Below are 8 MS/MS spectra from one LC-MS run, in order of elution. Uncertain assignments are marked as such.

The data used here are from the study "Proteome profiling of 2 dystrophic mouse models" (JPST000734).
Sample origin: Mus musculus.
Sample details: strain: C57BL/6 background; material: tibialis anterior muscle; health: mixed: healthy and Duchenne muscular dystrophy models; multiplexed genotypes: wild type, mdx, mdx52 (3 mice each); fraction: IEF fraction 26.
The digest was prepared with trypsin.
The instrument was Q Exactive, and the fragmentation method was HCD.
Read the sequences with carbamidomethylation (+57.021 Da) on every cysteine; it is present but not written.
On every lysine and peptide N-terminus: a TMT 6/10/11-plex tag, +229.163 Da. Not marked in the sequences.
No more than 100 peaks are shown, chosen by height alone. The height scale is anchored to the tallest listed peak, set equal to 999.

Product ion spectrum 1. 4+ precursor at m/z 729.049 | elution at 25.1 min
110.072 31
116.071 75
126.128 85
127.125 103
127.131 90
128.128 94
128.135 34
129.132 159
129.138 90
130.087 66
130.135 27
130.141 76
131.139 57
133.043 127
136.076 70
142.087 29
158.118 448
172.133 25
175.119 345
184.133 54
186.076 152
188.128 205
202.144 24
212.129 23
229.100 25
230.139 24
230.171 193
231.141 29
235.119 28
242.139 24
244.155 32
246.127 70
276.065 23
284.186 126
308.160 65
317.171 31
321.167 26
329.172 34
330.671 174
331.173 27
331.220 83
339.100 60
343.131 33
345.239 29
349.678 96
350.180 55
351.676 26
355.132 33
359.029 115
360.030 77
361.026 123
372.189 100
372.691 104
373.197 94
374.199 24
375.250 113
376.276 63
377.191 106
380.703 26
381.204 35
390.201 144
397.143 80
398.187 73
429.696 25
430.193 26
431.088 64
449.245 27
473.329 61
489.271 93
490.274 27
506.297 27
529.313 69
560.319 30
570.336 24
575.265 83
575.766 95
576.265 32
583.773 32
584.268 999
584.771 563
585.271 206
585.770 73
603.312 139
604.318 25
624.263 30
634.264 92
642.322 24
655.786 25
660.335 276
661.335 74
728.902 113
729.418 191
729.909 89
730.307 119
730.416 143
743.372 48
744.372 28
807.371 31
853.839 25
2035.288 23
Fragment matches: 175.119 [y1] | 331.220 [y2] | 390.201 [b1] | 489.271 [b2] | 603.312 [b3] | 660.335 [b4] | 807.371 [b5] | 372.691 [y5-H2O++] | 655.786 [y10-NH3++] | 642.322 [b4-H2O] | 743.372 [b5-CH4SO] | 133.043 [C(cam) immonium] | 136.076 [Y immonium] | 230.171 [intact tag] | 126.128 [reporter] | 127.125 [reporter] | 127.131 [reporter] | 128.128 [reporter] | 128.135 [reporter] | 129.132 [reporter] | 129.138 [reporter] | 130.135 [reporter] | 130.141 [reporter] | 131.139 [reporter] | 490.274 [b2 iso1] | 604.318 [b3 iso1] | 661.335 [b4 iso1] | 744.372 [b5-CH4SO iso1]
Match: CVNGM[Oxidation]CICDDDYTGEDCRDRR via the M+1 peak (fairly confident, 90%)
Elemental formula: C108[13C]4H179N36[15N]O44S5
From protein: Tenascin (Tnc, Q80YX1)
Taxon: Mus musculus
Measured neutral mass: 2912.167 Da (M+1 peak)
Order taken from the database: C6-D19

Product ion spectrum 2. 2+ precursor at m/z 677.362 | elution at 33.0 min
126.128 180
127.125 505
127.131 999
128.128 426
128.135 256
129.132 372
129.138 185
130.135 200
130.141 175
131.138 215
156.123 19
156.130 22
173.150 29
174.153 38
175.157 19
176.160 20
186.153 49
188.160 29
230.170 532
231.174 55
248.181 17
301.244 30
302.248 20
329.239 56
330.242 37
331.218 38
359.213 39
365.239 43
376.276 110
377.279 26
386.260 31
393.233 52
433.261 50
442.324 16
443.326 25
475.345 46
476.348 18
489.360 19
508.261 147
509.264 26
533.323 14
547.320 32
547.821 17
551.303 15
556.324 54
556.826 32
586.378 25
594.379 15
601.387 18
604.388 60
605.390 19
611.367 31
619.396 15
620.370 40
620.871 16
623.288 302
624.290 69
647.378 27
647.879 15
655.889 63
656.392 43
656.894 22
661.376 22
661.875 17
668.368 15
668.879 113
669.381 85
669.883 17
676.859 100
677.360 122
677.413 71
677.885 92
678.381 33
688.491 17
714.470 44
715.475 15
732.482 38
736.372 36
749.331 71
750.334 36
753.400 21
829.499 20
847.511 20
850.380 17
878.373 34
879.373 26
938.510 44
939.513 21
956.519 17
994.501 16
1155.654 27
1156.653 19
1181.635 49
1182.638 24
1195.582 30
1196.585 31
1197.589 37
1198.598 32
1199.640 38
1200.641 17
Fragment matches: 376.276 [y1] | 475.345 [y2] | 604.388 [y3] | 994.501 [y6] | 359.213 [b1] | 749.331 [b4] | 878.373 [b5] | 586.378 [y3-H2O] | 331.218 [a1] | 850.380 [a5] | 676.859 [parent++] | 230.170 [intact tag] | 126.128 [reporter] | 127.125 [reporter] | 127.131 [reporter] | 128.128 [reporter] | 128.135 [reporter] | 129.132 [reporter] | 129.138 [reporter] | 130.135 [reporter] | 130.141 [reporter] | 131.138 [reporter] | 231.174 [intact tag iso1] | 377.279 [y1 iso1] | 476.348 [y2 iso1] | 605.390 [y3 iso1] | 677.360 [parent++ iso1] | 750.334 [b4 iso1] | 879.373 [b5 iso1]
Match: EEM[Oxidation]NEVK via the M+1 peak (tentative, 40%)
Measured neutral mass: 1352.709 Da (M+1 peak)

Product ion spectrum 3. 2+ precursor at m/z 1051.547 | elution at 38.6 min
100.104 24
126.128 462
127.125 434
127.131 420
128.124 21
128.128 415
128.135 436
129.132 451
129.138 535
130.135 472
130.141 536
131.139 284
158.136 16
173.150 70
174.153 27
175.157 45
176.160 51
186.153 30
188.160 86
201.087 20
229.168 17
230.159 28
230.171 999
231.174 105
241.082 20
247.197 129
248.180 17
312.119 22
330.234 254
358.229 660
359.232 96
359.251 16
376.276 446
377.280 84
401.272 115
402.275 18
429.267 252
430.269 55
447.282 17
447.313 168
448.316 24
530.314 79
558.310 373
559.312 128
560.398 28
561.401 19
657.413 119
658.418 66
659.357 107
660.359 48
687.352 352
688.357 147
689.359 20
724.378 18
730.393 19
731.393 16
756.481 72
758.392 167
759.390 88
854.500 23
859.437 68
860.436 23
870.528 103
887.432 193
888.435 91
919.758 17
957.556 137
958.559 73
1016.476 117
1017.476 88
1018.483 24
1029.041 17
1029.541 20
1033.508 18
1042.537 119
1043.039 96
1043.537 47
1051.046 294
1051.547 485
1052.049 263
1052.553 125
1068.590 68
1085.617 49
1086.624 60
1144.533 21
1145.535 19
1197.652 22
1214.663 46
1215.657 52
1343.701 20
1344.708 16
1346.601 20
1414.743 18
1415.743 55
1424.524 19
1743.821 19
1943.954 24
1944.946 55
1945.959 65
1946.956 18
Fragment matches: 376.276 [y1] | 1215.657 [y9] | 1415.743 [y11] | 358.229 [b1] | 429.267 [b2] | 558.310 [b3] | 687.352 [b4] | 758.392 [b5] | 887.432 [b6] | 1016.476 [b7] | 1144.533 [b8] | 359.251 [y1-NH3] | 1197.652 [y9-H2O] | 330.234 [a1] | 401.272 [a2] | 530.314 [a3] | 659.357 [a4] | 730.393 [a5] | 859.437 [a6] | 1042.537 [parent-H2O++] | 1051.547 [parent++] | 201.087 [int(AE)] | 230.171 [intact tag] | 126.128 [reporter] | 127.125 [reporter] | 127.131 [reporter] | 128.124 [reporter] | 128.128 [reporter] | 128.135 [reporter] | 129.132 [reporter] | 129.138 [reporter] | 130.135 [reporter] | 130.141 [reporter] | 131.139 [reporter] | 231.174 [intact tag iso1] | 359.232 [b1 iso1] | 377.280 [y1 iso1] | 402.275 [a2 iso1] | 430.269 [b2 iso1] | 559.312 [b3 iso1] | 660.359 [a4 iso1] | 688.357 [b4 iso1] | 689.359 [b4 iso2] | 731.393 [a5 iso1] | 759.390 [b5 iso1] | 860.436 [a6 iso1] | 888.435 [b6 iso1] | 1017.476 [b7 iso1] | 1018.483 [b7 iso2] | 1043.039 [parent-H2O++ iso1] | 1043.537 [parent-H2O++ iso2] | 1052.049 [parent++ iso1] | 1052.553 [parent++ iso2] | 1145.535 [b8 iso1]
Match: QAEEAEEQANTNLS[Dehydrated]K (tentative, 50%); alternatively QAEEAEEQANT[Dehydrated]NLSK (tentative, 40%)
The fragments leave the site open.
Measured neutral mass: 2101.079 Da

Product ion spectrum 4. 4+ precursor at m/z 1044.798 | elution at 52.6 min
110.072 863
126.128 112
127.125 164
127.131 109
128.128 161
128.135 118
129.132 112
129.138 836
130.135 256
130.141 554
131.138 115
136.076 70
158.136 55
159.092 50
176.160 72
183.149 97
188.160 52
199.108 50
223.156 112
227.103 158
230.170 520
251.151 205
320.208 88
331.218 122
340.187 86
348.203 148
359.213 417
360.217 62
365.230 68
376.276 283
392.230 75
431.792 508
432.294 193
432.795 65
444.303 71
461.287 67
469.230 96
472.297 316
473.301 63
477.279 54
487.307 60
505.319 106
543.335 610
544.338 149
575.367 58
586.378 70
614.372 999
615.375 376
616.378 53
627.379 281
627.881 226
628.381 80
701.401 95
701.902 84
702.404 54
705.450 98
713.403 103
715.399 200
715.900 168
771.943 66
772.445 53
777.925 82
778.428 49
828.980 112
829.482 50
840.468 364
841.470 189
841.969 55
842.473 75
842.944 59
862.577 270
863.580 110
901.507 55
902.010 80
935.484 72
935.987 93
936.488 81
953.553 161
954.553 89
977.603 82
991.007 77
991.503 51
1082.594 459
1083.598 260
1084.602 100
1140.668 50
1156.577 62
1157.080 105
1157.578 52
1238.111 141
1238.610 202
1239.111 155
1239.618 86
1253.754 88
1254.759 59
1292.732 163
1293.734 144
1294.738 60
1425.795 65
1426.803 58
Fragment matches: 376.276 [y1] | 505.319 [y2] | 862.577 [y3] | 431.792 [y3++] | 977.603 [y4] | 1140.668 [y5] | 1253.754 [y6] | 627.379 [y6++] | 1425.795 [y8] | 713.403 [y8++] | 777.925 [y9++] | 935.484 [y11++] | 1156.577 [y15++] | 1238.111 [y16++] | 359.213 [b1] | 472.297 [b2] | 543.335 [b3] | 614.372 [b4] | 840.468 [b6] | 953.553 [b7] | 1082.594 [b8] | 1292.732 [b10] | 715.399 [b11++] | 771.943 [b12++] | 487.307 [y2-H2O] | 991.007 [y12-NH3++] | 331.218 [a1] | 444.303 [a2] | 586.378 [a4] | 199.108 [int(PE-CO)] | 223.156 [int(LH-CO)] | 227.103 [int(PE)] | 251.151 [int(LH)] | 340.187 [int(PEL)] | 348.203 [int(PLH)] | 461.287 [int(PLHL)] | 469.230 [int(PELE)] | 110.072 [H immonium] | 136.076 [Y immonium] | 159.092 [W immonium] | 230.170 [intact tag] | 126.128 [reporter] | 127.125 [reporter] | 127.131 [reporter] | 128.128 [reporter] | 128.135 [reporter] | 129.132 [reporter] | 129.138 [reporter] | 130.135 [reporter] | 130.141 [reporter] | 131.138 [reporter] | 360.217 [b1 iso1] | 432.294 [y3++ iso1] | 432.795 [y3++ iso2] | 473.301 [b2 iso1] | 544.338 [b3 iso1] | 615.375 [b4 iso1] | 616.378 [b4 iso2] | 627.881 [y6++ iso1] | 628.381 [y6++ iso2] | 715.900 [b11++ iso1] | 772.445 [b12++ iso1] | 778.428 [y9++ iso1] | 841.470 [b6 iso1] | 842.473 [b6 iso2] | 863.580 [y3 iso1] | 935.987 [y11++ iso1] | 936.488 [y11++ iso2] | 954.553 [b7 iso1] | 991.503 [y12-NH3++ iso1] | 1083.598 [b8 iso1] | 1084.602 [b8 iso2] | 1157.080 [y15++ iso1] | 1157.578 [y15++ iso2] | 1238.610 [y16++ iso1] | 1239.111 [y16++ iso2] | 1239.618 [y16++ iso3] | 1254.759 [y6 iso1] | 1293.734 [b10 iso1] | 1294.738 [b10 iso2] | 1426.803 [y8 iso1]
Match: EIAAPELEPLHLRYGQEQWEEGDLYDKEK via the M+3 peak (fairly confident, 85%); alternatively EIAAPELEPLHLRYGQ[Deamidated]EQWEEGDLYDKEK via the M+2 peak (doubtful, 10%)
The extra dalton could be deamidation or an isotope peak.
Elemental formula: C180[13C]12H293N42[15N]3O58
From protein: Titin (Ttn, A2ASS6)
Taxon: Mus musculus
Measured neutral mass: 4175.163 Da (M+3 peak)
Order taken from the database: P5-E6, P9-L10, G15-Q18, W19-E20, G22-D23

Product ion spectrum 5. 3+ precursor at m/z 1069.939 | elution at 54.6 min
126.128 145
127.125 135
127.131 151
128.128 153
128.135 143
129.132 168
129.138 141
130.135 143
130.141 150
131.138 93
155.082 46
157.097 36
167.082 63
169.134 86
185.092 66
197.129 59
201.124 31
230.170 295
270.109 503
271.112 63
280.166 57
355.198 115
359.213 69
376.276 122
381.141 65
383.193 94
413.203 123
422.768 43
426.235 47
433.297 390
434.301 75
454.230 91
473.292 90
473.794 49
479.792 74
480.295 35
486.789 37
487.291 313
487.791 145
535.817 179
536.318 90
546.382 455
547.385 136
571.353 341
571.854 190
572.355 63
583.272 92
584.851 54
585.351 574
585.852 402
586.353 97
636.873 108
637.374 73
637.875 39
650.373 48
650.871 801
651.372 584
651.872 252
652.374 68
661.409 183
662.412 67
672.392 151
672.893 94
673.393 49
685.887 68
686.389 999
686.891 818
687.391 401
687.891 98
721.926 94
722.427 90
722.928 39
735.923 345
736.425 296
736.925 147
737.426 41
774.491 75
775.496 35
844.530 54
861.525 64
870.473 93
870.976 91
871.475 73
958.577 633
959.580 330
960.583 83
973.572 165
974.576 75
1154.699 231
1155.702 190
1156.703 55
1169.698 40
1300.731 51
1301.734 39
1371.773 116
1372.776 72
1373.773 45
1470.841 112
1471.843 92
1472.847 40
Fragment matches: 376.276 [y1] | 433.297 [y2] | 546.382 [y3] | 661.409 [y4] | 774.491 [y5] | 861.525 [y6] | 958.577 [y7] | 479.792 [y7++] | 1154.699 [y9] | 359.213 [b1] | 844.530 [b3] | 422.768 [b3++] | 973.572 [b4] | 487.291 [b4++] | 535.817 [b5++] | 1169.698 [b6] | 585.351 [b6++] | 1300.731 [b7] | 650.871 [b7++] | 1371.773 [b8] | 686.389 [b8++] | 1470.841 [b9] | 735.923 [b9++] | 870.473 [b12++] | 155.082 [int(PG)] | 157.097 [int(PS-CO)] | 167.082 [int(PS-H2O)] | 169.134 [int(PV-CO)] | 185.092 [int(PS)] | 197.129 [int(PV)] | 201.124 [int(SL)] | 270.109 [int(PGD)] | 383.193 [int(PGDL)] | 413.203 [int(PSLD)] | 454.230 [int(PGDLA)] | 583.272 [int(PGDLAE)] | 230.170 [intact tag] | 126.128 [reporter] | 127.125 [reporter] | 127.131 [reporter] | 128.128 [reporter] | 128.135 [reporter] | 129.132 [reporter] | 129.138 [reporter] | 130.135 [reporter] | 130.141 [reporter] | 131.138 [reporter] | 271.112 [int(PGD) iso1] | 434.301 [y2 iso1] | 480.295 [y7++ iso1] | 487.791 [b4++ iso1] | 536.318 [b5++ iso1] | 547.385 [y3 iso1] | 585.852 [b6++ iso1] | 586.353 [b6++ iso2] | 651.372 [b7++ iso1] | 651.872 [b7++ iso2] | 652.374 [b7++ iso3] | 662.412 [y4 iso1] | 686.891 [b8++ iso1] | 687.391 [b8++ iso2] | 687.891 [b8++ iso3] | 736.425 [b9++ iso1] | 736.925 [b9++ iso2] | 737.426 [b9++ iso3] | 775.496 [y5 iso1] | 870.976 [b12++ iso1] | 871.475 [b12++ iso2] | 959.580 [y7 iso1] | 960.583 [y7 iso2] | 974.576 [b4 iso1] | 1155.702 [y9 iso1] | 1156.703 [y9 iso2] | 1301.734 [b7 iso1] | 1372.776 [b8 iso1] | 1373.773 [b8 iso2] | 1471.843 [b9 iso1] | 1472.847 [b9 iso2]
Match: EQKEPVMAVPGDLAEPVPSLDLGK via the M+1 peak (confident, 99%)
Elemental formula: C135[13C]12H243N30[15N]3O43S
From protein: Myozenin-3 (Myoz3, Q8R4E4)
Taxon: Mus musculus
Measured neutral mass: 3206.795 Da (M+1 peak)
Order taken from the database: Q2-K3, P10-D12, L13-E15, P16-V17

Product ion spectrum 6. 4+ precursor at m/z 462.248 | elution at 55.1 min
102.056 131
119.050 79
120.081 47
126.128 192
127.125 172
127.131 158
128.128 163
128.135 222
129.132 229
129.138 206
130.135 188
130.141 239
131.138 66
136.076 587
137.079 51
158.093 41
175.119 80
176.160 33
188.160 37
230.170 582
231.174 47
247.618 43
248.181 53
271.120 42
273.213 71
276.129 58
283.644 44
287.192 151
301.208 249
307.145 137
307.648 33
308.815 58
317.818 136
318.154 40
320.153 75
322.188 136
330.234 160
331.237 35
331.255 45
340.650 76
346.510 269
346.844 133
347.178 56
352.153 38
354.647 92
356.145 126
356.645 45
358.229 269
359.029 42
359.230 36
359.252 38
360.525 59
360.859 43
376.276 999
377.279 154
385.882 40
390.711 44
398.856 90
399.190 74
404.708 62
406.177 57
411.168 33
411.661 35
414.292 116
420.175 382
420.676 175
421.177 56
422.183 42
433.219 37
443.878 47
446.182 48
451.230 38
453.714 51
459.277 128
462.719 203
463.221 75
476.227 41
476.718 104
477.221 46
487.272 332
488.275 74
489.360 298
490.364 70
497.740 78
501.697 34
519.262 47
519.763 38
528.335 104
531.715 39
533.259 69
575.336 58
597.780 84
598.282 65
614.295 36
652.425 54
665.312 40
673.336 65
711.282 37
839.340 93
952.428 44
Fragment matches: 376.276 [y1] | 489.360 [y2] | 652.425 [y3] | 287.192 [b1] | 358.229 [b2] | 487.272 [b3] | 711.282 [b5] | 839.340 [b6] | 952.428 [b7] | 359.252 [y1-NH3] | 330.234 [a2] | 459.277 [a3] | 102.056 [E immonium] | 136.076 [Y immonium] | 230.170 [intact tag] | 126.128 [reporter] | 127.125 [reporter] | 127.131 [reporter] | 128.128 [reporter] | 128.135 [reporter] | 129.132 [reporter] | 129.138 [reporter] | 130.135 [reporter] | 130.141 [reporter] | 131.138 [reporter] | 137.079 [Y immonium iso1] | 231.174 [intact tag iso1] | 331.237 [a2 iso1] | 359.230 [b2 iso1] | 377.279 [y1 iso1] | 488.275 [b3 iso1] | 490.364 [y2 iso1]
Match: GAEADQIIEYLK with a calcium ion in place of two protons (+37.947 Da); the site is not settled (fairly confident, 90%)
From protein: Aminoacyl tRNA synthase complex-interacting multifunctional protein 1 (Aimp1, P31230)
Taxon: Mus musculus
Measured neutral mass: 1844.963 Da

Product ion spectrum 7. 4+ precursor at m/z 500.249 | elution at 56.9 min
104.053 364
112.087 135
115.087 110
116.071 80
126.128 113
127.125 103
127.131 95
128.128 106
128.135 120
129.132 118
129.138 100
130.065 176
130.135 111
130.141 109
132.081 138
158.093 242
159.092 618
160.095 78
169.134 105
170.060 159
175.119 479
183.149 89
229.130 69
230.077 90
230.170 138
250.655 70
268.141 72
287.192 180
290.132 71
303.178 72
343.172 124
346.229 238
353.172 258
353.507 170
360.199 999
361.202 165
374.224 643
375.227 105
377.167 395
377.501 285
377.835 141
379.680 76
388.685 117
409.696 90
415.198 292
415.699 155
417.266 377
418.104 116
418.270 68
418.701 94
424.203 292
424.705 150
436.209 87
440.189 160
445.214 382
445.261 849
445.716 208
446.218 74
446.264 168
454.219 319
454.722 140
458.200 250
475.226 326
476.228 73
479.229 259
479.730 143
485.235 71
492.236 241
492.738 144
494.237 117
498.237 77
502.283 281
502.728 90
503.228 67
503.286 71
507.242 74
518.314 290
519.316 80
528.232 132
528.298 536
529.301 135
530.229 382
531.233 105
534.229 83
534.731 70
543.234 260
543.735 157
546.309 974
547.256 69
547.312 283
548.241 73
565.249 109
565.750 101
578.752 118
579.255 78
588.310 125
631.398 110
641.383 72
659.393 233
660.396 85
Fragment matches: -
Match: no peptide assigned
Measured neutral mass: 1996.967 Da

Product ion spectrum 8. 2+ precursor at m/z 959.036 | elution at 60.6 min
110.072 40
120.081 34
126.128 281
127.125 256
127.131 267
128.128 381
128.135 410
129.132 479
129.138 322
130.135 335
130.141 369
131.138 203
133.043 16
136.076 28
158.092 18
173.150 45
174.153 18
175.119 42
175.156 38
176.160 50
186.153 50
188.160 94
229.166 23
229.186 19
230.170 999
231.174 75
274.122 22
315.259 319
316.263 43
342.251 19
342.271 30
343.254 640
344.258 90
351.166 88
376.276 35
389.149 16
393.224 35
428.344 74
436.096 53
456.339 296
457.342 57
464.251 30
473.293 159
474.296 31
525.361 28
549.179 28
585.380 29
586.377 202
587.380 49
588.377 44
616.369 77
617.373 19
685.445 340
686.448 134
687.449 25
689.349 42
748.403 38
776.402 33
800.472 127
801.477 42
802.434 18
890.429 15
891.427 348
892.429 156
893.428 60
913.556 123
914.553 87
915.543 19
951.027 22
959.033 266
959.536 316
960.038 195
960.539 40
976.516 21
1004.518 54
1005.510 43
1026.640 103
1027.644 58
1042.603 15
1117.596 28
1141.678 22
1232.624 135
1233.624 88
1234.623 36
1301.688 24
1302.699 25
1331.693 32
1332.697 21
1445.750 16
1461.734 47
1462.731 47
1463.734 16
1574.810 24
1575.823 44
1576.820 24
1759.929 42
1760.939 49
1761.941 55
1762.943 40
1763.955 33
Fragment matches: 376.276 [y1] | 473.293 [y2] | 586.377 [y3] | 685.445 [y4] | 800.472 [y5] | 913.556 [y6] | 1026.640 [y7] | 1301.688 [y9] | 1461.734 [y10] | 1574.810 [y11] | 343.254 [b1] | 456.339 [b2] | 616.369 [b3] | 776.402 [b4] | 891.427 [b5] | 1004.518 [b6] | 1117.596 [b7] | 1232.624 [b8] | 1331.693 [b9] | 315.259 [a1] | 428.344 [a2] | 748.403 [a4] | 976.516 [a6] | 959.033 [parent++] | 274.122 [int(IC)] | 389.149 [int(CDI)] | 436.096 [int(CCD)] | 549.179 [int(ICCD)] | 133.043 [C(cam) immonium] | 230.170 [intact tag] | 126.128 [reporter] | 127.125 [reporter] | 127.131 [reporter] | 128.128 [reporter] | 128.135 [reporter] | 129.132 [reporter] | 129.138 [reporter] | 130.135 [reporter] | 130.141 [reporter] | 131.138 [reporter] | 231.174 [intact tag iso1] | 316.263 [a1 iso1] | 344.258 [b1 iso1] | 457.342 [b2 iso1] | 474.296 [y2 iso1] | 587.380 [y3 iso1] | 617.373 [b3 iso1] | 686.448 [y4 iso1] | 687.449 [y4 iso2] | 801.477 [y5 iso1] | 892.429 [b5 iso1] | 893.428 [b5 iso2] | 914.553 [y6 iso1] | 959.536 [parent++ iso1] | 960.038 [parent++ iso2] | 960.539 [parent++ iso3] | 1027.644 [y7 iso1] | 1233.624 [b8 iso1] | 1234.623 [b8 iso2] | 1302.699 [y9 iso1] | 1332.697 [b9 iso1] | 1462.731 [y10 iso1] | 1463.734 [y10 iso2] | 1575.823 [y11 iso1] | 1576.820 [y11 iso2]
Match: LICCDILDVLD[Dehydrated]K (fairly confident, 90%)
Elemental formula: C79[13C]8H147N17[15N]2O24S2
From protein: 14-3-3 protein epsilon (Ywhae, P62259)
Taxon: Mus musculus
Measured neutral mass: 1916.057 Da
Order taken from the database: none